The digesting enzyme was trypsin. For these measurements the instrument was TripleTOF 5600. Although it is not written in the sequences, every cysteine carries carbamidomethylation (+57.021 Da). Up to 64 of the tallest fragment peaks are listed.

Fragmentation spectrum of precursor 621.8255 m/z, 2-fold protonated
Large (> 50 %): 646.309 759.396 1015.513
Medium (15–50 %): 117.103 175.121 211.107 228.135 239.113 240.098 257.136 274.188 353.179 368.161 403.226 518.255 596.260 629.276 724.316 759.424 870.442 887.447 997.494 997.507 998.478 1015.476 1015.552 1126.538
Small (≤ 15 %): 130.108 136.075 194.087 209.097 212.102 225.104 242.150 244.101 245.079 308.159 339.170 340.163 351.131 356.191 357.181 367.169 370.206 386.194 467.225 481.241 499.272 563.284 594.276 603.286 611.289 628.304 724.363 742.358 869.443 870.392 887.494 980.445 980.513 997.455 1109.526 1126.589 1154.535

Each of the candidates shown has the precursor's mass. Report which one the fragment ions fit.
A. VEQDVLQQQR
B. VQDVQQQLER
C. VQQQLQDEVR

(C)
How many b and y ions match? 2 for A, 3 for B and 10 for C.

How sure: 0.99
Peak labels: 1015.513 is y8+ | 759.396 is y6+ | 646.309 is y5+ | 403.226 is y3+ | 998.478 is y8-NH3+ | 228.135 is b2+ | 274.188 is y2+ | 887.447 is y7+ | 518.255 is y4+ | 870.442 is y7-NH3+ | 211.107 is b2-NH3+ | 997.507 is y8-H2O+ | 1126.538 is y9-NH3+ | 175.121 is y1+ | 467.225 is b4-NH3+ | 869.443 is y7-H2O+ | 563.284 is y9-H2O++ | 370.206 is int. QQL | 242.150 is int. QL | 339.170 is b3-NH3+ | 356.191 is b3+ | 628.304 is y5-H2O+